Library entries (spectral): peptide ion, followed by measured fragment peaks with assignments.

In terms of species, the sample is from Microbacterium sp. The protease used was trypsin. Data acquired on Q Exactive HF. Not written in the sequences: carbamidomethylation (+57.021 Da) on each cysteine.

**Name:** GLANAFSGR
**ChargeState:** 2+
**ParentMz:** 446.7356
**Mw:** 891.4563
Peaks
143.118; 100% a2+
171.113; 54% b2+
86.097; 52% imm. L/I
466.242; 33% y4+
722.359; 26% y7+
651.323; 25% y6+
537.279; 23% y5+
319.172; 21% y3+
186.088; 16% int(AN)
201.124; 12%
158.092; 10% y1-NH3+
72.082; 8%
664.344; 8%
175.120; 8% y1+
187.072; 8%
232.141; 7% y2+
70.066; 7%
705.326; 7% y7-NH3+
478.280; 6%
379.208; 6%
120.081; 6% imm. F
359.171; 5%
311.171; 5%
102.055; 5%
242.151; 5% b3+
183.113; 5%
84.081; 5%
211.108; 3%
257.125; 3% int(ANA)
141.066; 3%
197.129; 3%
169.061; 3%
213.401; 3%
634.291; 3% y6-NH3+
215.115; 2% y2-NH3+
169.134; 2%
110.072; 2%
84.045; 2%
302.147; 2% y3-NH3+
87.056; 2% imm. N
Estimated confidence: very high

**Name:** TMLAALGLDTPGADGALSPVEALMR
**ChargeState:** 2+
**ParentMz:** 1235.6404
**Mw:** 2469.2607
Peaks
1483.762; 100% y15+
1869.938; 39% y19+
1584.805; 36% y16+
1699.845; 33% y17+
1143.616; 32% y11+
815.445; 20% y7+
902.479; 18% y8+
1812.882; 16%
470.244; 14% b5-H2O+
233.095; 14% b2+
1258.649; 8% y12+
640.346; 8% b7-H2O+
1983.027; 7% y20+
1386.703; 7% y14+
488.255; 7% b5+
601.343; 6% b6+
1015.559; 6% y9+
658.363; 6% b7+
346.179; 6% b3+
205.101; 6% a2+
1484.742; 5%
987.510; 5% b10+
175.119; 5% y1+
399.212; 5% b4-H2O+
417.217; 4% b4+
490.284; 4% y4+
460.257; 4% a5+
256.168; 4% int(LAA)
Estimated confidence: very high

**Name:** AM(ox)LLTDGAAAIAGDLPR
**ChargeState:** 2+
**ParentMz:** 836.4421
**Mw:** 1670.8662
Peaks
219.079; 100% b2+
1227.631; 85% y13+
332.163; 82% b3+
1011.556; 40% y11+
173.092; 39%
145.097; 38%
175.119; 37% y1+
883.499; 30% y9+
138.055; 27%
1126.594; 26% y12+
185.165; 26%
1340.714; 25% y14+
812.463; 22% y8+
1146.605; 22%
197.129; 20%
Estimated confidence: very high